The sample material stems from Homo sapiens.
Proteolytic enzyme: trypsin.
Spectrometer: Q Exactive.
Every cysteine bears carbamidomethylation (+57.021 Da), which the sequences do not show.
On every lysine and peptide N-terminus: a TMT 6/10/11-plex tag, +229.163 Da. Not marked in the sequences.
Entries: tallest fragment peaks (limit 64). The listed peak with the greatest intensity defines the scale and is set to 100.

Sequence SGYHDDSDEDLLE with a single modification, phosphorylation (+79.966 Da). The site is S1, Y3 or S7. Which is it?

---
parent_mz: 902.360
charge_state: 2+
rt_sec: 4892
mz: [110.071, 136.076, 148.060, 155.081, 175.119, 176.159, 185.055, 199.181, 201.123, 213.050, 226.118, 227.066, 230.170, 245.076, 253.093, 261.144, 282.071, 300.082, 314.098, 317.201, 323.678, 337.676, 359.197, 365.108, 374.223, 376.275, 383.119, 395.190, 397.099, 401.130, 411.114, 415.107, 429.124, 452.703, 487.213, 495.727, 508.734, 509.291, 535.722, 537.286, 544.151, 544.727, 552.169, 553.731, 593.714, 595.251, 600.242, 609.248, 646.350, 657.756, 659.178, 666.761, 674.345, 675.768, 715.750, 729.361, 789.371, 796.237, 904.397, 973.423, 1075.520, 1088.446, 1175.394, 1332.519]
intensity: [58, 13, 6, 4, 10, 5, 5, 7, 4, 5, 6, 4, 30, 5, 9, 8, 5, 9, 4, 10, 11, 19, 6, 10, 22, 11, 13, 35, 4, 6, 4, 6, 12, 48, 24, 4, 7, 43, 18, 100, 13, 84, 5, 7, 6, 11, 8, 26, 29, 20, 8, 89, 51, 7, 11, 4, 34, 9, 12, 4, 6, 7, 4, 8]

The site is S7: SGYHDDS[Phospho]DEDLLE. b6 2+ at 452.703, b3 at 537.286 and b4 at 674.345 will fit S7 but will not fit Y3. b6 2+ at 452.703, b3 at 537.286 and b4 at 674.345: consistent with S7, not with S1.

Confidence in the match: firm, 99%
Matched peaks:
- Imm-H, 110.07
- Imm-Y, 136.08
- y1, 148.06
- internal DE-H2O, 227.07
- whole tag, 230.17
- internal DE, 245.08
- internal HD, 253.09
- y2, 261.14
- b1, 317.20
- b2, 374.22
- b6 2+, 452.70
- b7-H3PO4 2+, 487.21
- a3, 509.29
- b3, 537.29
- b8-H3PO4 2+, 544.73
- b8 2+, 593.71
- b9-H3PO4 2+, 609.25
- a4, 646.35
- b10-H3PO4 2+, 666.76
- b4, 674.35
- b10 2+, 715.75
- b5, 789.37
- b6, 904.40
- b7-H3PO4, 973.42
- b8-H3PO4, 1088.45
- b10-H3PO4, 1332.52